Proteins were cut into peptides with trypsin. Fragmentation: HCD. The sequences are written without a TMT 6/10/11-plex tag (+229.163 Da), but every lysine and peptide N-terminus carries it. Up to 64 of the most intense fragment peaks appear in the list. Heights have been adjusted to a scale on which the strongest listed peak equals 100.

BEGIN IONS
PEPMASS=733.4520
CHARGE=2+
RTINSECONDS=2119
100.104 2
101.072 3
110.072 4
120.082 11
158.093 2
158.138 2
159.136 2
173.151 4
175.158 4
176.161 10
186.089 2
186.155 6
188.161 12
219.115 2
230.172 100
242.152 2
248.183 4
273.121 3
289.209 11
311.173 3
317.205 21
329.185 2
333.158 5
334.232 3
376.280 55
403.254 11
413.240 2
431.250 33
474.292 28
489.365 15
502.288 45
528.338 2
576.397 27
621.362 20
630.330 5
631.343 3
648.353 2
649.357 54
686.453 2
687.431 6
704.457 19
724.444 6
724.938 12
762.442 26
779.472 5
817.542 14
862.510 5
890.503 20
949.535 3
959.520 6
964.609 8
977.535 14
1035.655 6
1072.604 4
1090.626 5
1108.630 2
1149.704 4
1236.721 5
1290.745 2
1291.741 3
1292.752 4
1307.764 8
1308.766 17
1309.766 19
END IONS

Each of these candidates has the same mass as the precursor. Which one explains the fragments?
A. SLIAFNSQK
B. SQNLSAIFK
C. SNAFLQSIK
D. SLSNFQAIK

Select C (SNAFLQSIK). Series b and y, matched ions: 4 for A, 4 for B, 16 for C and 6 for D.

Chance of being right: 99%
Interpreted peaks: 101.072 (Q immonium) | 120.082 (F immonium) | 158.093 (int(NA-CO)) | 186.089 (int(NA)) | 219.115 (int(AF)) | 230.172 (tag ion) | 242.152 (int(LQ)) | 289.209 (a1) | 311.173 (int(LQS-H2O)) | 317.205 (b1) | 329.185 (int(LQS)) | 333.158 (int(NAF)) | 376.280 (y1) | 403.254 (a2) | 413.240 (b2-H2O) | 431.250 (b2) | 474.292 (a3) | 489.365 (y2) | 502.288 (b3) | 576.397 (y3) | 621.362 (a4) | 631.343 (b4-H2O) | 649.357 (b4) | 686.453 (y4-H2O) | 687.431 (y4-NH3) | 704.457 (y4) | 724.444 (parent-H2O++) | 724.938 (parent-NH3++) | 762.442 (b5) | 817.542 (y5) | 862.510 (a6) | 890.503 (b6) | 949.535 (a7) | 959.520 (b7-H2O) | 964.609 (y6) | 977.535 (b7) | 1035.655 (y7) | 1072.604 (b8-H2O) | 1090.626 (b8) | 1149.704 (y8)